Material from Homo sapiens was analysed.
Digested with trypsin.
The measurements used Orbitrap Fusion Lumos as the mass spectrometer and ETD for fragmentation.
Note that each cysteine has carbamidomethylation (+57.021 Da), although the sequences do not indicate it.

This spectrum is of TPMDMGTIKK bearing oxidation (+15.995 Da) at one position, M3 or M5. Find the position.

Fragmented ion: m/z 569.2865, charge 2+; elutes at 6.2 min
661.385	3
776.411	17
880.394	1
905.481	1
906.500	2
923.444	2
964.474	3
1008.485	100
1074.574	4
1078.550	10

So it is M3: TPM[Oxidation]DMGTIKK. The assignment to M3 agrees with z6 at 661.385 and z7 at 776.411, while the assignment to M5 does not.

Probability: 99%
Assignments: 661.385 z6, 776.411 z7, 880.394 c8, 923.444 z8, 1008.485 c9